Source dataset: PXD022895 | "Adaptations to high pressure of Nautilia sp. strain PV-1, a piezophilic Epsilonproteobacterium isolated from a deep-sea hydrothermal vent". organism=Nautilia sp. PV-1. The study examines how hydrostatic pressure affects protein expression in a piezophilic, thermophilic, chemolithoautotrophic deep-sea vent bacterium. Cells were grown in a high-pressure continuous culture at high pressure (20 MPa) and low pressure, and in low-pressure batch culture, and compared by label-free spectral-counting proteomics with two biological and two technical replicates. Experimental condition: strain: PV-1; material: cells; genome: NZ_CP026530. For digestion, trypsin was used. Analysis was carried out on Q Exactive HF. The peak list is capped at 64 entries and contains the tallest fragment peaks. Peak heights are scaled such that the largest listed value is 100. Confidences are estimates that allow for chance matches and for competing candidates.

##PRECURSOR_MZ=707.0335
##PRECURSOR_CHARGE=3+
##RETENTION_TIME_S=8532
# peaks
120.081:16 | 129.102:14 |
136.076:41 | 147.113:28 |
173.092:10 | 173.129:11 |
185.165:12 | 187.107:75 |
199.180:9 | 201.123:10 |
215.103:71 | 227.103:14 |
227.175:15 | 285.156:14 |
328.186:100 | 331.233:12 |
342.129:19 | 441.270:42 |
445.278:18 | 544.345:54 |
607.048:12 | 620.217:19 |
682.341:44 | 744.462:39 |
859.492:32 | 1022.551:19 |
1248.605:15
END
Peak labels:
y1 +K	147.113
y3 +AL	331.233
y4 +N	445.278
y5 +V	544.345
y7 +TV	744.462
y8 +D	859.492
y9 +Y	1022.551
y12++ +PED	682.341
b2 +DV	215.103
b3 +L	328.186
b4 +I	441.270
y1-H2O	129.102
y11-H2O	1248.605
a2	187.107
internal-VT-CO	173.129
internal-LI-CO	199.180
internal-VT	201.123
internal-PE	227.103
internal-LI	227.175
internal-VNA	285.156
internal-DPE	342.129
internal-PEDYD	620.217
imm(Y)	136.076
Proposed peptide: DVLIVTDPEDYDTVVNALK
Probability correct: 99%
Modified residues: none | Monoisotopic mass: 2118.0732 Da | Precursor neutral mass: 2118.079 Da | Residues whose order the peaks leave open: D1-V2, V5-D7, P8-D10, T13-V14, A17-L18